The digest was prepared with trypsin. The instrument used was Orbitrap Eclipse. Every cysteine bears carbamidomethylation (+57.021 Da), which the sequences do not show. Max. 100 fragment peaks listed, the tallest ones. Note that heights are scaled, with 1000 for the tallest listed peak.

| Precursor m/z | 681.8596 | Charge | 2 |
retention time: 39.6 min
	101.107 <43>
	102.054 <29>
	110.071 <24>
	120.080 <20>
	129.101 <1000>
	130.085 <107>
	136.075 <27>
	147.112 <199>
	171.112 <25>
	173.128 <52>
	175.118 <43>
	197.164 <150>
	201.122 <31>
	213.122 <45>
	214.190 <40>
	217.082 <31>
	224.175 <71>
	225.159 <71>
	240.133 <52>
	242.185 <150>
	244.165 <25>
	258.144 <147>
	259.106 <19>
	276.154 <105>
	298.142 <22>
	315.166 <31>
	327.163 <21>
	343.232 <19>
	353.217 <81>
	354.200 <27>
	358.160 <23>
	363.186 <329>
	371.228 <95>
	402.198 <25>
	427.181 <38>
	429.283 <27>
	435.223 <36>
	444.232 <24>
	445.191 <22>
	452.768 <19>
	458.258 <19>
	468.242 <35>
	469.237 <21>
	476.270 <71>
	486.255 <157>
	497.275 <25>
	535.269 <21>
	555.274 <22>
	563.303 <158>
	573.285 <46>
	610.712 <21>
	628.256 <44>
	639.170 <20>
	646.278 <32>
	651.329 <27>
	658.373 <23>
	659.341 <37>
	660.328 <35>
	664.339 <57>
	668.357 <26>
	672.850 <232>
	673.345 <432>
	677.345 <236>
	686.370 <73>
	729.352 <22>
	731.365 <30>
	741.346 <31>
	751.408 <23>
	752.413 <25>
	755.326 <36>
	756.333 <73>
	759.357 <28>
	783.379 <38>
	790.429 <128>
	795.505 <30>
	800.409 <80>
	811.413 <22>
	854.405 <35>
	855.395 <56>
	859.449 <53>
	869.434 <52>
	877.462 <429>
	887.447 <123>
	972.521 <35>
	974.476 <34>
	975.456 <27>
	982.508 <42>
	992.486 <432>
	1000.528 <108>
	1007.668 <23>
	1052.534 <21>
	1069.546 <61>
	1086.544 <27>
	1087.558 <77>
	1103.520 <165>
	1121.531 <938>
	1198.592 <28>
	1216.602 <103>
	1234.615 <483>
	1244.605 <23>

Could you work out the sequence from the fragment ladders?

The uncharged mass of the precursor at m/z 681.8596 (2+) is 1361.705 Da.

For the y series, read from the C-terminus and start from water plus a proton (19.018):
y1 147.112: +128.094 = K
y2 276.154: +129.042 = E
y3 363.186: +87.032 = S
y4 476.270: +113.084 = L/I
y5 563.303: +87.033 = S
y6 677.345: +114.042 = N
y7 790.429: +113.084 = L/I
y8 877.462: +87.033 = S
y9 992.486: +115.024 = D
y10 1121.531: +129.045 = E
y11 1234.615: +113.084 = L/I
Between the last y ion and the whole peptide (MH+): 128.10 = K

From the N-terminus, the b series, with one proton (1.007) as its origin:
b2 242.185: +241.178 = possibly K + L/I
b3 371.228: +129.043 = E
b4 486.255: +115.027 = D
b5 573.285: +87.030 = S
b6 686.370: +113.085 = L/I
b7 800.409: +114.039 = N
b8 887.447: +87.038 = S
b9 1000.528: +113.081 = L/I
b10 1087.558: +87.030 = S
b11 1216.602: +129.044 = E
Taking water and the last b ion from MH+ leaves 128.10 = K

Answer: the peptide is KLEDSLNSLSEK, with calculated mass 1361.704 Da. Telling L from I takes more than these masses.

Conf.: confident
Fragment matches: 101.107 a1; 102.054 imm(E); 129.101 y1-18; 130.085 y1-17; 147.112 y1; 173.128 SL-28 internal; 201.122 SL internal; 214.190 a2; 217.082 SE internal; 224.175 b2-18; 225.159 b2-17; 242.185 b2; 258.144 y2-18; 276.154 y2; 315.166 SLN internal; 343.232 a3; 353.217 b3-18; 354.200 b3-17; 358.160 LED internal; 363.186 y3; 371.228 b3; 402.198 SLNS internal; 435.223 b8-18(2+); 445.191 LEDS internal; 458.258 y4-18; 468.242 b4-18; 476.270 y4; 486.255 b4; 555.274 b5-18; 563.303 y5; 573.285 b5; 658.373 a6; 659.341 y6-18; 668.357 b6-18; 672.850 p-18(2+); 673.345 p-17(2+); 677.345 y6; 686.370 b6; 783.379 b7-17; 790.429 y7; 800.409 b7; 859.449 y8-18; 869.434 b8-18; 877.462 y8; 887.447 b8; 974.476 y9-18; 975.456 y9-17; 992.486 y9; 1000.528 b9; 1069.546 b10-18; 1087.558 b10; 1103.520 y10-18; 1121.531 y10; 1198.592 b11-18; 1216.602 b11; 1234.615 y11